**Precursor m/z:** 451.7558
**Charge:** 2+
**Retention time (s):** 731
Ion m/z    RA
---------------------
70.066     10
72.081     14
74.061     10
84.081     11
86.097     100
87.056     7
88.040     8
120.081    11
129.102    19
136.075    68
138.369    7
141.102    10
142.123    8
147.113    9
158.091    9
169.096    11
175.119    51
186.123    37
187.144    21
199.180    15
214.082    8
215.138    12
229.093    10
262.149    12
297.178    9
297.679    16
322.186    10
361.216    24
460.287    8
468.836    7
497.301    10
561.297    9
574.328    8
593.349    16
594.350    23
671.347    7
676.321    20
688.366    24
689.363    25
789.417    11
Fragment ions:
| m/z | ion |
|---|---|
| 72.081 | imm. V |
| 74.061 | imm. T |
| 86.097 | imm. L/I |
| 87.056 | imm. N |
| 158.091 | y1-NH3 |
| 175.119 | y1 |
| 187.144 | a2 |
| 215.138 | b2 |
| 229.093 | int. NN |
| 262.149 | y2 |
| 361.216 | y3 |
| 460.287 | y4 |
| 574.328 | y5 |
| 671.347 | y6-NH3 |
| 688.366 | y6 |
| 789.417 | y7 |
Candidate: LTNNVVSR, 0.99
Calculated mass: 901.4981 Da
Intensity explained: 47%
Backbone bonds with an ion: 7 of 7
Protein: arginine--tRNA ligase (ASPBRDRAFT_26772, A0A1L9UXA7)
Location: 121-128
Residues the ladder does not order: none

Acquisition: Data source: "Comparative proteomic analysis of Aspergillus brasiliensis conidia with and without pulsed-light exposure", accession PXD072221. Sample organism: Aspergillus brasiliensis CBS 101740. Sample conditions: strain: CBS 101740; material: conidia; treatment: pulsed light; dose: 1.24 J/cm2. The digesting enzyme was trypsin. Instrument = Q Exactive HF.